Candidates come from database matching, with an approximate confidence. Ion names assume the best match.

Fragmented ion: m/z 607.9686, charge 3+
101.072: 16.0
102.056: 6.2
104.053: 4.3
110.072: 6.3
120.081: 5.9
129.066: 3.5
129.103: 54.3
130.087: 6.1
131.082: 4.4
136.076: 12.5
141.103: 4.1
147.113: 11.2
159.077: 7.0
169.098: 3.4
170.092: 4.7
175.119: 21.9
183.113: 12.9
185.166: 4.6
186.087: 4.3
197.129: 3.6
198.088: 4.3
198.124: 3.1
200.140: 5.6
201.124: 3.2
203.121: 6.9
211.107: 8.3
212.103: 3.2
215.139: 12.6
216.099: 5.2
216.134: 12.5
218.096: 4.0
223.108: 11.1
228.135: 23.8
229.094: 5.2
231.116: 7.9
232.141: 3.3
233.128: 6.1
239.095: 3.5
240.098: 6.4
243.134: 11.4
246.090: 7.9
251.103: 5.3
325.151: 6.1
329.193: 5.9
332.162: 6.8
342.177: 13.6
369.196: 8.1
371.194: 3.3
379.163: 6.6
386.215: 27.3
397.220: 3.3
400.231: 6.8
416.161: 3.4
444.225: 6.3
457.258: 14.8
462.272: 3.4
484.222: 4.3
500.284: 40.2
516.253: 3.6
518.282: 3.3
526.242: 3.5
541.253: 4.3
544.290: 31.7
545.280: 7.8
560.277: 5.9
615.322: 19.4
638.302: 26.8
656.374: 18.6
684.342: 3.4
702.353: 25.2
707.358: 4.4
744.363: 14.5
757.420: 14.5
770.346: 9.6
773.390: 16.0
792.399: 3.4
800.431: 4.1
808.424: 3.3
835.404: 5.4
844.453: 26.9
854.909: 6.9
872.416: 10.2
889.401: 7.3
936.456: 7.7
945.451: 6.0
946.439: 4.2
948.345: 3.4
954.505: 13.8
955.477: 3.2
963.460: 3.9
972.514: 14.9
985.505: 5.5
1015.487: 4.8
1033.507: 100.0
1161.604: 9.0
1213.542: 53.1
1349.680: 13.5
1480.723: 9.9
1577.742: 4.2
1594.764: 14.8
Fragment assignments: 175.119 is y1, 232.141 is y2, 329.193 is y3, 386.215 is y4, 544.290 is y6, 615.322 is y7, 702.353 is y8, 773.390 is y9, 936.456 is y10, 1033.507 is y11, 1161.604 is y12, 1349.680 is y14, 1480.723 is y15, 1594.764 is y16, 854.909 is y17 2+, 228.135 is b2, 342.177 is b3, 684.342 is y8-H2O, 1577.742 is y16-NH3, 211.107 is b2-NH3, 325.151 is b3-NH3, 516.253 is b9-H2O 2+, 200.140 is a2, 198.088 is int. SAG-H2O, 212.103 is int. GPG, 216.099 is int. SAG, 332.162 is int. PYA, 104.053 is imm(M), 136.076 is imm(Y)
Peptide: LNNMTSKPYASASAGPGR
P(correct): 99%
Runners-up: -
Modifications: none
Calculated monoisotopic mass: 1820.8839 Da
Mass error: +0.0 ppm
Share of listed intensity explained: 39%
Bonds covered: 15 of 17
From protein: CS domain-containing protein (Tb11.01.3290, Q383D2)
Position in protein: 542-559
Protein's organism: Trypanosoma brucei
Precursor neutral mass: 1820.884 Da
Residues the ladder does not order: T5-S6, S13-A14

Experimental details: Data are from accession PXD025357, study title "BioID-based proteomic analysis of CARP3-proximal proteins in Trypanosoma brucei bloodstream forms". This sample is of Trypanosoma brucei origin. The study asks which proteins lie close to the flagellar tip protein CARP3, which is needed for social motility and tsetse fly salivary gland colonization in Trypanosoma brucei. Experimental condition: material: cells; time: bloodstream form. Protease: trypsin. The data come from Q Exactive. Fragment m/z values are singly charged equivalents where a charge could be assigned, and as recorded otherwise.